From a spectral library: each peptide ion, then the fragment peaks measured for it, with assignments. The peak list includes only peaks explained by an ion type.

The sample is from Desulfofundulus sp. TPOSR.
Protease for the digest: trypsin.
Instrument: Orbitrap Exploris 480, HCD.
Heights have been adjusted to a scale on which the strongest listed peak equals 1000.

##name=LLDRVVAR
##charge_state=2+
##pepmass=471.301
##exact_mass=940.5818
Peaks
112.087   216 [immonium R-NH3]
158.093   128 [y1-NH3]
175.120   1000 [y1]
199.181   512 [a2]
227.176   124 [b2]
300.702   944 [y5++]
345.227   109 [y3]
358.215   107 [y6++]
406.244   103 [y7-NH3++]
414.756   143 [y7++]
444.295   260 [y4]
462.296   210 [p-H2O++]
462.787   437 [p-NH3++]
498.305   99 [b4]
583.368   156 [y5-NH3]
668.446   99 [a6]
696.444   237 [b6]
698.395   876 [y6-NH3]
767.479   443 [b7]
811.485   441 [y7-NH3]
Confidence: 0.99

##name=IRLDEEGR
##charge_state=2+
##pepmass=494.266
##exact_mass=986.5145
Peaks
102.055   86 [immonium E]
112.087   188 [immonium R-NH3]
158.093   225 [y1-NH3]
175.119   381 [y1]
215.116   144 [y2-NH3]
232.141   1000 [y2]
253.167   584 [b2-NH3]
270.194   214 [b2]
361.184   300 [y3]
429.210   186 [y7-NH3++]
437.728   167 [y7++]
472.216   66 [y4-H2O]
481.282   60 [b4-NH3]
485.755   372 [p-NH3++]
490.228   558 [y4]
498.305   700 [b4]
599.355   114 [a5]
605.256   283 [y5]
627.347   454 [b5]
718.340   832 [y6]
756.391   777 [b6]
813.411   250 [b7]
857.415   312 [y7-NH3]
Confidence: 0.99

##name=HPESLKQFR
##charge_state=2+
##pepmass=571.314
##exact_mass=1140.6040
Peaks
110.072   531 [immonium H]
175.120   70 [y1]
199.109   46 [int PE-CO]
227.103   47 [int PE]
235.120   273 [b2]
314.136   23 [int PES]
346.153   126 [b3-H2O]
389.731   12 [y6++]
445.248   22 [y7-H2O++]
450.247   35 [y3]
454.254   49 [y7++]
493.777   25 [y8-H2O++]
502.782   736 [y8++]
562.307   1000 [p-H2O++]
578.342   58 [y4]
691.428   44 [y5]
778.460   274 [y6]
907.504   271 [y7]
967.499   14 [b8]
987.529   29 [y8-NH3]
1004.556   571 [y8]
Confidence: 0.99